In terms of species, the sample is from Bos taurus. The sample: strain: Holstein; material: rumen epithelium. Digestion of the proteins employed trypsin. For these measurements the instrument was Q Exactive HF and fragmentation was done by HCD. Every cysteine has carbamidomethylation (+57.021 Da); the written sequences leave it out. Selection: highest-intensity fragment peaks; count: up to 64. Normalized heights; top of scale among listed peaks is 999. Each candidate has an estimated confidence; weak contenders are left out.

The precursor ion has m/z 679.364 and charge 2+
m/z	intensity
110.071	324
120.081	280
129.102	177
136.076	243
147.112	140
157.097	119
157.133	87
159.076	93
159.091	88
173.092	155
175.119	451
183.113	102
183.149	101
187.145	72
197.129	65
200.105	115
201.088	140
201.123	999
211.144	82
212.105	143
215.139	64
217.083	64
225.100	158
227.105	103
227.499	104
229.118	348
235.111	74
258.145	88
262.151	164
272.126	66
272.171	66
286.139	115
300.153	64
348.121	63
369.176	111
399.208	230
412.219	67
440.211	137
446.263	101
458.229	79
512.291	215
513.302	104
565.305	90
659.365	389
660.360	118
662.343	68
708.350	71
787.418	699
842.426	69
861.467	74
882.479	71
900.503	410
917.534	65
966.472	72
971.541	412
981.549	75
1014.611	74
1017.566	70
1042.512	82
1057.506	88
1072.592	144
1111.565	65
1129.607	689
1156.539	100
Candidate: DIGTAIQFLHSR, very strong
Chemical formula: C60H96N18O18; Calculated mass: 1356.7150 Da; Bonds covered: 10 of 11; Protein's organism: Bos taurus; Measured neutral mass: 1356.713 Da
Assignments: imm(H) at 110.071, imm(F) at 120.081, internal-GT at 159.076, internal-TA at 173.092, y1 at 175.119, a2 at 201.123, b2 at 229.118, a3 at 258.145, y2 at 262.151, b3 at 286.139, b4-H2O at 369.176, y3 at 399.208, b5-H2O at 440.211, b5 at 458.229, y4 at 512.291, y10++ at 565.305, y5 at 659.365, y6 at 787.418, y7-H2O at 882.479, y7 at 900.503, y8 at 971.541, y9 at 1072.592, y10 at 1129.607